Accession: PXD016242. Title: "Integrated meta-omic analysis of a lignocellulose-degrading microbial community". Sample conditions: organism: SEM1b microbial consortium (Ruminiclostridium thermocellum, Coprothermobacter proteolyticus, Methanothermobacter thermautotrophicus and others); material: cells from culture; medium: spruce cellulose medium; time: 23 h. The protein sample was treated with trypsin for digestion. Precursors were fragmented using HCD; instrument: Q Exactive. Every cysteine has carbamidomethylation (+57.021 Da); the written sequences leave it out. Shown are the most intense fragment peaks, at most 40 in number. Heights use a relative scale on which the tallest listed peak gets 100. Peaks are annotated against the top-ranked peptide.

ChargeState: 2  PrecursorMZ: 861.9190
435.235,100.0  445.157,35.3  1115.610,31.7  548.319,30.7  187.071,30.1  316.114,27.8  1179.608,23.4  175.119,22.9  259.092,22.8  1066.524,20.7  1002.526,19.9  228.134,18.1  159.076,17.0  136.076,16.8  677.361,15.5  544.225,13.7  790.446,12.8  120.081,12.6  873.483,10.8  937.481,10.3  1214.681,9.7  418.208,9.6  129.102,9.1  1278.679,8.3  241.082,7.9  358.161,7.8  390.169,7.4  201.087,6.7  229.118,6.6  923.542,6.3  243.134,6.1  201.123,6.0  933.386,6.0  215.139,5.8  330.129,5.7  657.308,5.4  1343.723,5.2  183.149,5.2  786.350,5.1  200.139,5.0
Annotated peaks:
435.235: y3
445.157: b4
1115.610: y9-CH4SO
548.319: y4
187.071: b2
316.114: b3
1179.608: y9
175.119: y1
259.092: internal EE
1066.524: y8
1002.526: y8-CH4SO
159.076: a2
136.076: imm(Y)
677.361: y5
544.225: b5
790.446: y6
873.483: y7-CH4SO
937.481: y7
1214.681: y10-CH4SO
418.208: y3-NH3
1278.679: y10
241.082: internal EE-H2O
358.161: internal EEV
390.169: internal LQ[Deamidated]M[Oxidation]
201.087: internal AE
229.118: internal EV
243.134: internal LQ[Deamidated]
201.123: internal EV-CO
933.386: b8
215.139: internal LQ[Deamidated]-CO
330.129: internal AEE
657.308: b6
1343.723: y11-CH4SO
786.350: b7
Proposed sequence: DAEEVLQ[Deamidated]M[Oxidation]LEIPYR
Posterior probability: 99%
Modified residues: deamidation on Q7 and oxidation on M8; Precursor error: +3.0 ppm; Bonds covered: 11 of 13; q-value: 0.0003; Residues whose order the peaks leave open: D1-A2, P12-Y13